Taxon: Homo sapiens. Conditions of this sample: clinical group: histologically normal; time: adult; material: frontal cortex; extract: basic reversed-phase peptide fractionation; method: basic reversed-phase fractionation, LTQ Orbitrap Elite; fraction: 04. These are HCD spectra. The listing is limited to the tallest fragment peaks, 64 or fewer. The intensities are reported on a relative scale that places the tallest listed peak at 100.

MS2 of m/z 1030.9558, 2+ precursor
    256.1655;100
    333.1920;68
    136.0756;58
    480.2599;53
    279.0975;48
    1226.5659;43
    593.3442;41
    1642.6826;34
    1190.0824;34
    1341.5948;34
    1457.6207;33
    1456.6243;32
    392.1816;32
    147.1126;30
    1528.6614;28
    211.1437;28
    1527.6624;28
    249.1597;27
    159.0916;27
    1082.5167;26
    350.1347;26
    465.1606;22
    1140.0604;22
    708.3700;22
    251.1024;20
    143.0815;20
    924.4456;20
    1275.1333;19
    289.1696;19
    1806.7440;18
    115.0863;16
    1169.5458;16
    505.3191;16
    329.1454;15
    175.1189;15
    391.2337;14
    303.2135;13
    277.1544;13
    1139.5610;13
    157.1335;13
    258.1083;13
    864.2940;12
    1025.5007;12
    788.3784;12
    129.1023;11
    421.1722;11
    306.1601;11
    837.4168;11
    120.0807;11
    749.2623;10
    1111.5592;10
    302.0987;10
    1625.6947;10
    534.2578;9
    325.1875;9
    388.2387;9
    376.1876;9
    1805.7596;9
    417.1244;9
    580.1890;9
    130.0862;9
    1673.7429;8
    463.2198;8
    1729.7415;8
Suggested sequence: AAIYDADN[Deamidated]GSGTSEDLFWK, probability 99%
Modified residues: deamidation on N8; Bond coverage: 17 of 18; Species: Homo sapiens; Stretches of unproven order: none
Annotation:
147.1126,y1
333.1920,y2
480.2599,y3
593.3442,y4
708.3700,y5
837.4168,y6
924.4456,y7
1025.5007,y8
1082.5167,y9
1169.5458,y10
1226.5659,y11
1341.5948,y12
1456.6243,y13
1527.6624,y14
1642.6826,y15
1805.7596,y16
143.0815,b2
256.1655,b3
534.2578,b5
129.1023,y1-H2O
130.0862,y1-NH3
115.0863,a2
249.1597,int. IY-CO
251.1024,int. YD-CO
277.1544,int. IY
279.0975,int. YD
302.0987,int. DAD
350.1347,int. YDA
376.1876,int. DLF
392.1816,int. IYD
417.1244,int. DADN[Deamidated]
463.2198,int. AIYD
465.1606,int. YDAD
120.0807,imm F
136.0756,imm Y
159.0916,imm W
1457.6207,y13 13C
1528.6614,y14 13C